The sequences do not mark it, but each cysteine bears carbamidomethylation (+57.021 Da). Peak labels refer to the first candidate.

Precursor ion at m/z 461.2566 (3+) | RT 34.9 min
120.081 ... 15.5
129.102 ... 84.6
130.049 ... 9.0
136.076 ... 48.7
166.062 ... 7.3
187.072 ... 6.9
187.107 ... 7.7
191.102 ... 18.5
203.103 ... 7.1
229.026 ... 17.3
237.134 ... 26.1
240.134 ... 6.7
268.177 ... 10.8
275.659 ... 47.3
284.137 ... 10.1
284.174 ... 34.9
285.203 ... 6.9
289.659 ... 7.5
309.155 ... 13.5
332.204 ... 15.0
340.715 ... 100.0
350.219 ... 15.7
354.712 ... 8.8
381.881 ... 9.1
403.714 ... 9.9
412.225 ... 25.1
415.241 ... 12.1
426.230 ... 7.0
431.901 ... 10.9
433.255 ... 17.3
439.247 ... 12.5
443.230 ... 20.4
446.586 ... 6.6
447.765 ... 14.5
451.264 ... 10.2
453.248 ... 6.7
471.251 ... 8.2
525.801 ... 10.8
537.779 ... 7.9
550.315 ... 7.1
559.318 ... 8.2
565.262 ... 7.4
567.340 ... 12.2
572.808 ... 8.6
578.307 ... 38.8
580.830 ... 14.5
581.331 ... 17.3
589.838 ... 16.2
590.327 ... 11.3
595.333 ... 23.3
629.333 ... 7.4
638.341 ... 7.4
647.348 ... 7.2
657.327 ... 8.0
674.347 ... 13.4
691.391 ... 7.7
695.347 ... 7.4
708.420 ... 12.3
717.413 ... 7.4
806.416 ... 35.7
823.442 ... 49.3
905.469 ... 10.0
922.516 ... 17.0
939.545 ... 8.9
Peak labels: y5 559.32; y6 674.35; b2 285.20; b4 595.33; b5 708.42; b5 2+ 354.71; b6 823.44; b6 2+ 412.23; b7 922.52; b8 2+ 525.80; b9 2+ 589.84; y2-NH3 187.07; y4-NH3 443.23; y6-NH3 657.33; b2-NH3 268.18; b3-NH3 415.24; b4-NH3 578.31; b4-NH3 2+ 289.66; b5-NH3 691.39; b6-NH3 806.42; b6-NH3 2+ 403.71; b7-NH3 2+ 453.25; b9-H2O 2+ 580.83; b9-NH3 2+ 581.33; b10-NH3 2+ 638.34; a4 567.34; DVKQ internal 471.25; imm(F) 120.08; imm(Y) 136.08
Best match: KRFYLDVKQNA, almost certain, 99%
Explained intensity: 44%
Backbone bonds with an ion: 7 of 10
Observed mass: 1380.748 Da
Residues the ladder does not order: K1-R2, F3-Y4, N10-A11

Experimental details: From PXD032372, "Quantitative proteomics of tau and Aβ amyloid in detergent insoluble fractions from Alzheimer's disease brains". Derived from Homo sapiens. Sample conditions: material: frontal cortex; clinical group: Alzheimer's disease. Digestion protease: Lys-N. Fragmentation by HCD; spectra measured on Orbitrap Eclipse.